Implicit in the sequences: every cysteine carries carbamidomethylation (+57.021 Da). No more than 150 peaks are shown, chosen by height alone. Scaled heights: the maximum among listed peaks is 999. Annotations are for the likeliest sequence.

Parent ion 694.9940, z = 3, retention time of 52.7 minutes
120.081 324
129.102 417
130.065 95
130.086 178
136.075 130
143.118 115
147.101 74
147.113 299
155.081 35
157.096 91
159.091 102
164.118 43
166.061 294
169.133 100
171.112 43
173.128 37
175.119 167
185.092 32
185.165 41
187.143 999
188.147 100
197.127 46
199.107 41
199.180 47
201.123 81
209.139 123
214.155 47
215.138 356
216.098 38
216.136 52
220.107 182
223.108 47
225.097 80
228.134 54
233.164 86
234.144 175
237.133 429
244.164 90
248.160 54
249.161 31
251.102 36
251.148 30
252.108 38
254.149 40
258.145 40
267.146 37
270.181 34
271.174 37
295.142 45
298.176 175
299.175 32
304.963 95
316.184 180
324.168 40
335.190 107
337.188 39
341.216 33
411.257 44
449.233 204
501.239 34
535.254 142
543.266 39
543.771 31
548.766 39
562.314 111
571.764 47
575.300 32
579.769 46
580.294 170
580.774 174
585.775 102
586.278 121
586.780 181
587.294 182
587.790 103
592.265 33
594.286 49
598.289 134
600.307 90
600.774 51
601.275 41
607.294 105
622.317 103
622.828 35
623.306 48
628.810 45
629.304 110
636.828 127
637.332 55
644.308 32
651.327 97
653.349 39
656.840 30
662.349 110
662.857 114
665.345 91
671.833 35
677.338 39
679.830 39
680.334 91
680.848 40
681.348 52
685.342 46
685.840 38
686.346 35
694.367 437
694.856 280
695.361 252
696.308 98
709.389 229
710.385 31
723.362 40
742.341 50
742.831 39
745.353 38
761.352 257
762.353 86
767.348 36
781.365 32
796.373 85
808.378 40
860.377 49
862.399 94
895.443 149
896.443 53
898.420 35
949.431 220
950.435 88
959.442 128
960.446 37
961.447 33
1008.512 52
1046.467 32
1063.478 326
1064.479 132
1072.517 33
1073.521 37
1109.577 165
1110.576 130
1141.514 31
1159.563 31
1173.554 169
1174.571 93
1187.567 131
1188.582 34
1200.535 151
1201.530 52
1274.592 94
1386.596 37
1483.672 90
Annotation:
immonium Y	136.075
immonium W	159.091
y1	175.119
a2	209.139
b2	237.133
b3	324.168
y4	535.254
y10-NH3++	592.265
b5	600.307
y10++	600.774
y10++ isotope	601.275
y12++	742.341
y6	761.352
y6 isotope	762.353
y7	862.399
y8	949.431
y8 isotope	950.435
y9-NH3	1046.467
y9	1063.478
y9 isotope	1064.479
y10	1200.535
y10 isotope	1201.530
y11	1386.596
y12	1483.672
Peptide call: VHSYLPWHNSTPESWSR, 99%
Modified residues: none
Theoretical neutral mass: 2081.9708 Da
Error: -5.1 ppm
From protein: Testis-expressed protein 19.2 (Tex19.2, Q9D5S1)

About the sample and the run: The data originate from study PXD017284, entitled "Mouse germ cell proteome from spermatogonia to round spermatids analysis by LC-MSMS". Sampled organism(s): Mus musculus. Sample details: material: male germ cells; fraction: fraction 4. Proteins were cut into peptides with trypsin. Run on Q Exactive HF, fragmented with HCD.